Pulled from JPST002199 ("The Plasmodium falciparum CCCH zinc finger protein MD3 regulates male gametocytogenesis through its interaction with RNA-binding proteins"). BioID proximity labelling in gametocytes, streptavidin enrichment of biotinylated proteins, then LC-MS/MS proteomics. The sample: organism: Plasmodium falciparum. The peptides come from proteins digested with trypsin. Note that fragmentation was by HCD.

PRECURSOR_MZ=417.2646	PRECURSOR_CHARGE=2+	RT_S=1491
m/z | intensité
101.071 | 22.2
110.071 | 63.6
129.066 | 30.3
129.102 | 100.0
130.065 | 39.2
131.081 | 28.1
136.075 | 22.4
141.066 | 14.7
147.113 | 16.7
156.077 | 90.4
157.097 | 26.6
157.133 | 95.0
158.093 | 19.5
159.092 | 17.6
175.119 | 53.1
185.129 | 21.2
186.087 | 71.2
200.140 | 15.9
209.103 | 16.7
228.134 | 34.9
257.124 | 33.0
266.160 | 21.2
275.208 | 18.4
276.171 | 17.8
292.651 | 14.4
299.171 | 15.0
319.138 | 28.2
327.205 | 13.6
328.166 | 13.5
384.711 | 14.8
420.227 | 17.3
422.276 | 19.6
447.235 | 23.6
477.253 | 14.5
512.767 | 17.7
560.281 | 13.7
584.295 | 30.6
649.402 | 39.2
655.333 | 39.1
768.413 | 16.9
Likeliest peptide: ALNIFKK - good, 95%
Chemical formula: C40H68N10O9 | Calculated monoisotopic mass: 832.5171 Da | Precursor mass error: -2.9 ppm | Bonds covered: 5 of 6 | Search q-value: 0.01
Labelled peaks: y1-H2O+ (129.102), a2+ (157.133), y5+ (649.402), b2+ (185.129), y3+ (422.276), y2+ (275.208), y1+ (147.113), b3+ (299.171)